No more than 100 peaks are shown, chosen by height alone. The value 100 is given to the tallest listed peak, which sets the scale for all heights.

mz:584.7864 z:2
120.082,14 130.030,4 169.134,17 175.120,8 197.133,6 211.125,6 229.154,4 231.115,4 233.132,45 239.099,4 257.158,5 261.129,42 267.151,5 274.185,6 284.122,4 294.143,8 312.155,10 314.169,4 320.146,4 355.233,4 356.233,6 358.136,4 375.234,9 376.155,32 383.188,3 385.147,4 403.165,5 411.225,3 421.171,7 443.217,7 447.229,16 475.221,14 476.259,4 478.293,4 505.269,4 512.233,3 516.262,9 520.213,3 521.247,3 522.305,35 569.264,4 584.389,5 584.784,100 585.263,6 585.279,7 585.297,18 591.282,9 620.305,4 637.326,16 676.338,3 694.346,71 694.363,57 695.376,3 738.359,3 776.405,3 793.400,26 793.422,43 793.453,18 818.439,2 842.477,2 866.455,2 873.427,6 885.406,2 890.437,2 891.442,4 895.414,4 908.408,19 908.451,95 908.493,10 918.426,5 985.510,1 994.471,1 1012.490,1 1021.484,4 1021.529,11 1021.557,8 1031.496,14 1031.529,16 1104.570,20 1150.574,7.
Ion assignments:
y(1) +R: 175.120
y(2) +V: 274.185
y(3) +T: 375.234
y(4) +F: 522.305
y(5) +D: 637.326
y(6) +G: 694.346
y(7) +V: 793.422
y(8) +D: 908.451
y(9) +L: 1021.529
b(2) +M[+15.9949]L: 261.129
b(3) +D: 376.155
b(4) +V: 475.221
b(9): 994.471
y(2)-NH3: 257.158
y(4)-NH3: 505.269
y(5)-NH3: 620.305
y(6)-H2O: 676.338
y(7)-NH3: 776.405
y(8)-H2O: 890.437
b(3)-CH4SO: 312.155
b(3)-H2O: 358.136
b(4)-CH4SO: 411.225
a(2): 233.132
a(4): 447.229
precursor++: 584.784
int GDFT: 421.171
imm(F): 120.082
Match: M[+15.9949]LDVGDFTVR
Match probability: 99%
Alternatives: none
PTMs: oxidation on M1; Intensity explained: 60%; Bond coverage: 9 of 9; Measured neutral mass: 1167.558 Da

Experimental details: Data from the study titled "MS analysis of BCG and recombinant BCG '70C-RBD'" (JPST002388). Recorded for this sample: organism: Mycobacterium bovis BCG; medium: Sauton medium; extract: SDS-PAGE gel band, in-gel trypsin digest. The digestion used trypsin. Analysis was carried out on TripleTOF 5600.